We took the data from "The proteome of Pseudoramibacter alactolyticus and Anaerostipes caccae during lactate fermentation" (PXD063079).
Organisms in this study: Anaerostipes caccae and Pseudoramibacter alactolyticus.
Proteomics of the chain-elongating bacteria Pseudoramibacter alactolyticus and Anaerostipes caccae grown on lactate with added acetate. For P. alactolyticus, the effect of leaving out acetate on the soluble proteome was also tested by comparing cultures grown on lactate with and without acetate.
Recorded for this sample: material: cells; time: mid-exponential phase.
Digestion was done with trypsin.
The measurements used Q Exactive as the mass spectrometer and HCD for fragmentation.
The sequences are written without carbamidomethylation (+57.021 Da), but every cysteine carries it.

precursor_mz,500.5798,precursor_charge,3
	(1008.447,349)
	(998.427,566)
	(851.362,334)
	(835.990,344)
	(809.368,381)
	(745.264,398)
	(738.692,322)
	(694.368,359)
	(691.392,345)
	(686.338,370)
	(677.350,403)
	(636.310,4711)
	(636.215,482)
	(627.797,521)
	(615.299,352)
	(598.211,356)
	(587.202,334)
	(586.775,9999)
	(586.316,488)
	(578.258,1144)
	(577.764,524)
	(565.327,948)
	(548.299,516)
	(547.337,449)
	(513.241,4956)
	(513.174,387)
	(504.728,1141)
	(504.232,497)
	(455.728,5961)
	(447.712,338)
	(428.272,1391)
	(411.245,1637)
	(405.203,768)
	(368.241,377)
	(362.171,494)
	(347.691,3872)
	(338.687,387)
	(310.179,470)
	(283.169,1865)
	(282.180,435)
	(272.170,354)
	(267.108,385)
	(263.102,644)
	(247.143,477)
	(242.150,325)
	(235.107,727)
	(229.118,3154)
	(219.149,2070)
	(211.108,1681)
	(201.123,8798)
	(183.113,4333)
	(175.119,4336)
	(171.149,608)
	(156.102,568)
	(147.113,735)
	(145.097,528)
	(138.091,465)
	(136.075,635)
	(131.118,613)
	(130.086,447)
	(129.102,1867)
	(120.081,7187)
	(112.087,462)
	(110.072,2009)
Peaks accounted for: 175.119 (y1 +R) | 428.272 (y3 +PR) | 565.327 (y4 +H) | 283.169 (y4++) | 694.368 (y5 +E) | 347.691 (y5++) | 405.203 (y6++ +D) | 455.728 (y7++ +T) | 513.241 (y8++ +D) | 586.775 (y9++ +F) | 636.310 (y10++ +V) | 229.118 (b2 +EV) | 411.245 (y3-NH3) | 548.299 (y4-NH3) | 677.350 (y5-NH3) | 338.687 (y5-H2O++) | 1008.447 (y8-NH3) | 504.232 (y8-H2O++) | 504.728 (y8-NH3++) | 577.764 (y9-H2O++) | 578.258 (y9-NH3++) | 627.797 (y10-NH3++) | 211.108 (b2-H2O) | 310.179 (b3-H2O) | 201.123 (a2) | 219.149 (internal VF-CO) | 235.107 (internal FD-CO) | 247.143 (internal VF) | 263.102 (internal FD) | 267.108 (internal EH) | 362.171 (internal VFD) | 110.072 (imm. H) | 112.087 (imm. R-NH3) | 120.081 (imm. F)
Interpretation: EVVFDTDEHPRR
Probability correct: 99%
Next best: n/a
Chemical formula: C64H98N20O22
Error: +0.7 ppm
Intensity explained: 80%
Species: Pseudoramibacter alactolyticus
Measured neutral mass: 1498.718 Da